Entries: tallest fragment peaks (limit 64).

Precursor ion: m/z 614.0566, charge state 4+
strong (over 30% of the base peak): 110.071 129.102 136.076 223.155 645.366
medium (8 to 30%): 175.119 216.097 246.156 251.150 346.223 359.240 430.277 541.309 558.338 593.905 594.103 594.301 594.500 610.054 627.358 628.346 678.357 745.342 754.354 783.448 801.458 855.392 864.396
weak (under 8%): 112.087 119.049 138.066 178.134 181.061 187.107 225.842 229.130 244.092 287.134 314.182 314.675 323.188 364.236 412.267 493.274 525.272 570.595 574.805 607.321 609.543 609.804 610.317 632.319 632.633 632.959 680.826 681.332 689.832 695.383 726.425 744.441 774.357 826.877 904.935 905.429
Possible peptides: unidentified
Neutral mass: 2452.197 Da

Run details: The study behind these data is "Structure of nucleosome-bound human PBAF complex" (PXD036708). The sample derives from Homo sapiens. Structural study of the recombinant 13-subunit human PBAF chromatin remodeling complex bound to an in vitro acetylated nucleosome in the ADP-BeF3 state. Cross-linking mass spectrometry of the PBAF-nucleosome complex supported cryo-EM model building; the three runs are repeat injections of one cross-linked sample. Experimental condition: strain: Expi293F; material: purified recombinant PBAF complex bound to acetylated nucleosome; treatment: DSS cross-linking with ADP-BeF3. The proteins underwent trypsin digestion. Acquisition details: instrument Q Exactive, fragmentation HCD.